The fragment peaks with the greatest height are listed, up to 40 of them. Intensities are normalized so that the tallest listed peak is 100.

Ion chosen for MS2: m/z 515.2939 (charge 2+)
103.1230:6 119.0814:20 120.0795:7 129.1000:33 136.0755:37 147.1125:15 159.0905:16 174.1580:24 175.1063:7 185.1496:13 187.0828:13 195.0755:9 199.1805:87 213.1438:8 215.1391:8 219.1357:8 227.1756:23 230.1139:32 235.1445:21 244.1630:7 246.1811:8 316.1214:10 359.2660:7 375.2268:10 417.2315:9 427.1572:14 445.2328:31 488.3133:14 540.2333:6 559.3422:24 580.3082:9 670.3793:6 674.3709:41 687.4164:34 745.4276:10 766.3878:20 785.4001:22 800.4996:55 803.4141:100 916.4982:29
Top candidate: LLEGEELVK
Confidence: almost certain, 99%
Could also be: nothing close
Precursor error: -2.1 ppm | Share of listed intensity explained: 39% | Residues the ladder does not order: G4-E6
Peak identities:
103.1230 6 ?
119.0814 20 ?
120.0795 7 ?
129.1000 33 ?
136.0755 37 ?
147.1125 15 y1
159.0905 16 ?
174.1580 24 ?
175.1063 7 ?
185.1496 13 ?
187.0828 13 ?
195.0755 9 ?
199.1805 87 a2
213.1438 8 ?
215.1391 8 ?
219.1357 8 ?
227.1756 23 b2
230.1139 32 ?
235.1445 21 ?
244.1630 7 ?
246.1811 8 y2
316.1214 10 ?
359.2660 7 y3
375.2268 10 ?
417.2315 9 ?
427.1572 14 ?
445.2328 31 ?
488.3133 14 ?
540.2333 6 ?
559.3422 24 ?
580.3082 9 ?
670.3793 6 ?
674.3709 41 y6
687.4164 34 ?
745.4276 10 ?
766.3878 20 ?
785.4001 22 y7-H2O
800.4996 55 ?
803.4141 100 y7
916.4982 29 y8

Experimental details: Enzyme: trypsin.